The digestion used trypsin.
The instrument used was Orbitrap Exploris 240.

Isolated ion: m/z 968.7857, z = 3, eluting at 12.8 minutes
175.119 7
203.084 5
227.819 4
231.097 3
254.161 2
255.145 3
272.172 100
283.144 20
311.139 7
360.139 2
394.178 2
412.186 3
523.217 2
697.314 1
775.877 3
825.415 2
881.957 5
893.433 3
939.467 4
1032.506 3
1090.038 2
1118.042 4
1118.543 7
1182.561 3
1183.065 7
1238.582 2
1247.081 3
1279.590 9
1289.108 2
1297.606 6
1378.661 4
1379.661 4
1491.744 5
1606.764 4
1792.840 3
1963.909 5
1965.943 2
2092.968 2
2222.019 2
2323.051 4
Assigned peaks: 175.119 -> y1, 272.172 -> y2, 775.877 -> y13^2, 825.415 -> y14^2, 881.957 -> y15^2, 939.467 -> y16^2, 1032.506 -> y17^2, 1118.042 -> y19^2, 1182.561 -> y20^2, 1247.081 -> y21^2, 1297.606 -> y22^2, 311.139 -> b2, 412.186 -> b3, 254.161 -> y2-18, 255.145 -> y2-17, 1238.582 -> y21-17^2, 1289.108 -> y22-17^2, 394.178 -> b3-18, 523.217 -> b4-18, 283.144 -> a2, 231.097 -> internal TE, 360.139 -> internal TEE, 1118.543 -> y19^2 iso1, 1183.065 -> y20^2 iso1
What it could be:
- FYTEEGNWDLVGNNTPVFFMRDPR (prob. 90%)
Modified residues: none
Elemental formula: C132H186N34O39S
Theoretical neutral mass: 2903.3337 Da
Precursor error: +0.5 ppm
Explained intensity: 77%
Bond coverage: 11 of 23
Observed mass: 2903.335 Da
Order not shown by the fragments: F1-Y2, G6-N7, G12-D22